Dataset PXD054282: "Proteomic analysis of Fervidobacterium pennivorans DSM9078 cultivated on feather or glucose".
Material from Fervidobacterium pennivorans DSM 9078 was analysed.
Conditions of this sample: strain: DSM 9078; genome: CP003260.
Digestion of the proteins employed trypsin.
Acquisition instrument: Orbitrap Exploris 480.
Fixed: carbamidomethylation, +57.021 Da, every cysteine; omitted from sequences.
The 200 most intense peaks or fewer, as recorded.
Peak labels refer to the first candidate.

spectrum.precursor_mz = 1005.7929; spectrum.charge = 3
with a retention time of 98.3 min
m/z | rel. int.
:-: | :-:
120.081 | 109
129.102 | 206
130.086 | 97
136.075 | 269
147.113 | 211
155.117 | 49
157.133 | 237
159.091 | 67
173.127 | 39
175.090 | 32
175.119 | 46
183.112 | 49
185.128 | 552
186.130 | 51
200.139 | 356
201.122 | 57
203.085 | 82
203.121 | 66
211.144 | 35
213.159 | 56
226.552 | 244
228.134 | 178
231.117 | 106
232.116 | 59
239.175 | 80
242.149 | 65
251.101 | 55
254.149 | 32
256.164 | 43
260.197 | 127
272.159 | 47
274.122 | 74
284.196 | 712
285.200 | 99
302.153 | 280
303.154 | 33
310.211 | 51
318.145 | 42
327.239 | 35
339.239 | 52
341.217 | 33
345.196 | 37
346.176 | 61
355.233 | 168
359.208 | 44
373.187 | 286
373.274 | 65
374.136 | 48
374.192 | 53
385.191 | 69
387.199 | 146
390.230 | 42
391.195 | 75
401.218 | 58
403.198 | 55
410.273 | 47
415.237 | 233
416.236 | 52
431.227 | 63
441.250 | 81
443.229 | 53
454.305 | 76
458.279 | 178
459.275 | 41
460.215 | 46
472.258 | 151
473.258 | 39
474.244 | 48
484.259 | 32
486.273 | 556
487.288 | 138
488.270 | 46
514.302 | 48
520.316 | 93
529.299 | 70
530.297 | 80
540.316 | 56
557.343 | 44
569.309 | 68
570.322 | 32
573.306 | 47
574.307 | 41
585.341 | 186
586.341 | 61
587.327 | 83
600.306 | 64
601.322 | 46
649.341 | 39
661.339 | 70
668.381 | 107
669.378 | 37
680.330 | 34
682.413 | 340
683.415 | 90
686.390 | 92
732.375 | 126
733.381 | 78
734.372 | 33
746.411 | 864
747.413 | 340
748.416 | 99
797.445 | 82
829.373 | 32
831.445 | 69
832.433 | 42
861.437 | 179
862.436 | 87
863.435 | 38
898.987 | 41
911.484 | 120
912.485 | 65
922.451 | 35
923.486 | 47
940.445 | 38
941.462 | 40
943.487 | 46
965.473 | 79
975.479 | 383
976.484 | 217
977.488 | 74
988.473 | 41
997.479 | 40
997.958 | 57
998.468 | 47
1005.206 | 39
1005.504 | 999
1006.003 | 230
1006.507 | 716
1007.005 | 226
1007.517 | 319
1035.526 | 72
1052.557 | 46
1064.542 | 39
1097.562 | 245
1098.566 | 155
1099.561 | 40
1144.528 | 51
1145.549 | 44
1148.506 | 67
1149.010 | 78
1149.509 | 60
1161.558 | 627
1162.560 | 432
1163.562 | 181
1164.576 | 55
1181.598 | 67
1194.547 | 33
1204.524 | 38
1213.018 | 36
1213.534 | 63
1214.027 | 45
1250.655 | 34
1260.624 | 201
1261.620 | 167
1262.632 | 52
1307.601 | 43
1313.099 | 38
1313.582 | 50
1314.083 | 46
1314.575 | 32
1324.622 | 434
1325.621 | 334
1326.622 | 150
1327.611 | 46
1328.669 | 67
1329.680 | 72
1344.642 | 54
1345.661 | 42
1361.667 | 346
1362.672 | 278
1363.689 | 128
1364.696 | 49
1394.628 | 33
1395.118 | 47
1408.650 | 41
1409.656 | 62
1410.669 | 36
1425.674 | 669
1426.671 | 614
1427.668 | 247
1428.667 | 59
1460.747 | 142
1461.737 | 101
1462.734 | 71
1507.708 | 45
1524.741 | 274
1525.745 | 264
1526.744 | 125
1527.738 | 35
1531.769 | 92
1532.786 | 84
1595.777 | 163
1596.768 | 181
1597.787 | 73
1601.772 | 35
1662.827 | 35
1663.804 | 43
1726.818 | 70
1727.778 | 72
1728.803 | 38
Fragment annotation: 120.081 immonium F, 129.102 y1-18, 130.086 y1-17, 136.075 immonium Y, 147.113 y1, 159.091 immonium W, 200.139 a2, 228.134 b2, 373.187 b3-18, 374.192 b3-18 M+1, 390.230 y3, 391.195 b3, 460.215 b4-18, 573.306 b5-18, 940.445 y14^2, 997.958 y15^2, 998.468 y15^2 M+1, 1035.526 y8-17, 1052.557 y8, 1148.506 y17^2, 1149.010 y17^2 M+1, 1149.509 y17^2 M+2, 1181.598 y9, 1204.524 y18-17^2, 1213.018 y18^2, 1313.099 y20^2, 1313.582 b20^2, 1314.083 b20^2 M+1, 1314.575 b20^2 M+2, 1328.669 y10, 1329.680 y10 M+1, 1394.628 y21^2, 1395.118 y21^2 M+1, 1601.772 y12
Possible peptides:
#1 NLYSIEWDDYDCIFEEYEKLKDK	0.90
Modifications: only the fixed ones | Calculated monoisotopic mass: 3014.3532 Da | Mass error: +1.2 ppm | Intensity explained: 12% | Cleavages seen: 12 of 22 | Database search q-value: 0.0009 | Source protein: Adenylosuccinate synthetase (purA, H9UDX1) | Protein positions: 169-191 | Species: Fervidobacterium pennivorans | Observed mass: 3014.357 Da
Probable second peptide in the scan: AIVMAVTYWNDPEM[+15.9949]LLK (2+, m/z 1005.51): 185.128 b2, 260.197 y2, 284.196 b3, 415.237 b4, 486.273 b5, 520.316 y4, 585.341 b6, 686.390 b7, 746.411 y6, 861.437 y7, 975.479 y8, 1161.558 y9, 1324.622 y10, 1425.674 y11, 1524.741 y12, 1595.777 y13, 1726.818 y14